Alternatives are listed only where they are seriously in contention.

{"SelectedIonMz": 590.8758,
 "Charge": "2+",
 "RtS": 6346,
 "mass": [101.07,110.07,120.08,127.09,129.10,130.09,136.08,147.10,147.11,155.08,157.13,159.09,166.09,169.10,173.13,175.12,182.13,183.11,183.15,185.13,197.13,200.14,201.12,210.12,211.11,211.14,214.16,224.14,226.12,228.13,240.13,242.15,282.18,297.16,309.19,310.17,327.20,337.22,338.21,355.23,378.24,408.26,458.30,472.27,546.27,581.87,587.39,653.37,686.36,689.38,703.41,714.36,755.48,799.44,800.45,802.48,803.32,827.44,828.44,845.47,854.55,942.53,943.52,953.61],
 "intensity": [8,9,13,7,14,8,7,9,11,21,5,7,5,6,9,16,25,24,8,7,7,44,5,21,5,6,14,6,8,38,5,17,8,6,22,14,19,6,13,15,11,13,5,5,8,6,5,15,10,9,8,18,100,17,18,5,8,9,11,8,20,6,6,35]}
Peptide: QVVVPATVVLR
How sure: 99%
PTMs: none; Elemental formula: C54H97N15O14; Theoretical neutral mass: 1179.7339 Da; Precursor mass error: +2.6 ppm; Matched intensity: 51%; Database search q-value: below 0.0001; Source protein: Uncharacterized protein (CHLRE_01g025400v5, A0A2K3E6E5); Location: 4659-4669; Neutral mass: 1179.737 Da; Order not fixed by the main ion series: Q1-V2, P5-A6, T7-L10
Assigned peaks: a1 at 101.07, int. PA at 169.10, int. TV-CO at 173.13, y1 at 175.12, int. TV-H2O at 183.11, int. VP at 197.13, a2 at 200.14, int. TV at 201.12, b2-H2O at 210.12, b2-NH3 at 211.11, b2 at 228.13, b3-H2O at 309.19, b3-NH3 at 310.17, b3 at 327.20, y7++ at 378.24, b4-H2O at 408.26, p-H2O++ at 581.87, y5 at 587.39, y7 at 755.48, y8 at 854.55, y9 at 953.61
Probable co-eluting peptide: RPEYPALPGVGSVEAVK (3+, m/z 590.33): y1 at 147.11, b4 at 546.27, y7 at 689.38, b6 at 714.36, b7 at 827.44, y9 at 845.47, y10 at 942.53

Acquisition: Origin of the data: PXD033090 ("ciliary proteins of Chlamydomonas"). Sample origin: Chlamydomonas reinhardtii. Sample conditions: strain: 21gr (CC-1690, mt+); genotype: wild type; material: cilia. The protease used was trypsin. Spectra were acquired by HCD fragmentation; the instrument was Q Exactive HF.